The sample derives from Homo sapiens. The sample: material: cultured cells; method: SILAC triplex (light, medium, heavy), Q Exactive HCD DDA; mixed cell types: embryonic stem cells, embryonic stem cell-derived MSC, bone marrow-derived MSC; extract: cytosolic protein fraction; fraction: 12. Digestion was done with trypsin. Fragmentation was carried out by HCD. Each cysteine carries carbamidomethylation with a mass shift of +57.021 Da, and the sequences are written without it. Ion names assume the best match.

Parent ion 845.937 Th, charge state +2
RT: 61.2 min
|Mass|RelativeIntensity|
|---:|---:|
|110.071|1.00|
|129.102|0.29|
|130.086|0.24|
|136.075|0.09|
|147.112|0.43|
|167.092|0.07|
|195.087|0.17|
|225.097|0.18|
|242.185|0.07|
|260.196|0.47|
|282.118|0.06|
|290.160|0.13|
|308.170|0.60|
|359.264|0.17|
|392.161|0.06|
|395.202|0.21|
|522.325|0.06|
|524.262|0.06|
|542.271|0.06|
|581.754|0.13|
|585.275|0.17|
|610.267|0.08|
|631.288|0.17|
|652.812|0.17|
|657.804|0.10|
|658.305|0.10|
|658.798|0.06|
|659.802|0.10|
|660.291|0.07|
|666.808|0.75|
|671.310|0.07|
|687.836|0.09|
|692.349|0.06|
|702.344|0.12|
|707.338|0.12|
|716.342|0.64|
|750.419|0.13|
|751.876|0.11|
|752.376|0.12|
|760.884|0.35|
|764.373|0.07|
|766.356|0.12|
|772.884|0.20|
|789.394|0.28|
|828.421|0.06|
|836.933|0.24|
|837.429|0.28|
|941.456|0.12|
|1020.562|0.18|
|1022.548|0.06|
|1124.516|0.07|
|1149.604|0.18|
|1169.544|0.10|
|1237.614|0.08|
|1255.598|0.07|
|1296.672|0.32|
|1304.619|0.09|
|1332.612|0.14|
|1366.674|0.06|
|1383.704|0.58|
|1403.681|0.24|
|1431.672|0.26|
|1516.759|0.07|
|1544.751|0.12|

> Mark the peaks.
y1: 147.112
y2: 260.196
y3: 359.264
y4: 522.325
y6: 750.419
y8: 1020.562
y9: 1149.604
y10: 1296.672
y11: 1383.704
y11(2+): 692.349
y12(2+): 760.884
y13(2+): 789.394
b3: 308.170
b4: 395.202
b5: 542.271
b6: 671.310
b8: 941.456
b10: 1169.544
b10(2+): 585.275
b11: 1332.612
b11(2+): 666.808
b12: 1431.672
b12(2+): 716.342
b13: 1544.751
b13(2+): 772.884
y1-H2O: 129.102
y1-NH3: 130.086
y2-H2O: 242.185
y11-NH3: 1366.674
y12-H2O(2+): 751.876
y12-NH3(2+): 752.376
b3-H2O: 290.160
b5-H2O: 524.262
b11-H2O(2+): 657.804
b12-H2O(2+): 707.338
b13-NH3(2+): 764.373
a11: 1304.619
a12: 1403.681
a13: 1516.759
precursor-H2O(2+): 836.933
precursor-NH3(2+): 837.429
internal-GH-CO: 167.092
internal-GH: 195.087
internal-HS: 225.097
internal-GHS: 282.118
internal-PMY: 392.161
imm. H: 110.071
imm. Y: 136.075
b11-H2O(2+) 13C: 658.305

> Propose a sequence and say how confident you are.
IGHSFENRPMYVLK
P(correct): 0.99

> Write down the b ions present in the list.
b3, b4, b5, b6, b8, b10, b11, b12 and b13.

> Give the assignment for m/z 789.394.
Identity of m/z 789.394: y13(2+) - the last 13 residues (GHSFENRPMYVLK), charge 2+.

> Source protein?
Carboxypeptidase A4 (CPA4, Q9UI42), residues 149 to 162.